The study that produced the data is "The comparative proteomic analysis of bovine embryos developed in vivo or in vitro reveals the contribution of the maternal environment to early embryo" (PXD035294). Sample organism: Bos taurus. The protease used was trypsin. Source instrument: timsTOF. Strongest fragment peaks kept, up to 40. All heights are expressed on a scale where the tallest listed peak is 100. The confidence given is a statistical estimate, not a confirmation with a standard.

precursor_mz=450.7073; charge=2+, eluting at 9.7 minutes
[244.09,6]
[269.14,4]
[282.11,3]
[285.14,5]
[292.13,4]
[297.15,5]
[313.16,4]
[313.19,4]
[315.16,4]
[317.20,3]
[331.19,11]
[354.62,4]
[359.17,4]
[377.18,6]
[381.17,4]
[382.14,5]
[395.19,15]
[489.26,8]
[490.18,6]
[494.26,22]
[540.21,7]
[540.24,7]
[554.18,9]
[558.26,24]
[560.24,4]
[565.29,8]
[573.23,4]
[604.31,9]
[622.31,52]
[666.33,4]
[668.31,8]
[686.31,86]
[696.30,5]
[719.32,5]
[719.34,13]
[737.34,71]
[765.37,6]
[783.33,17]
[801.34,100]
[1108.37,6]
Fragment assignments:
622.31,y6
737.34,y7
719.34,b7
Candidate peptides: {"YDVGGNLY": "90%"}
PTMs: none
Precursor error: -2.7 ppm
Explained intensity: 24%
Backbone bonds with an ion: 3 of 7
Protein: KBTBD8 protein (KBTBD8, Q17Q93)
Location: 51-58
Neutral mass: 899.400 Da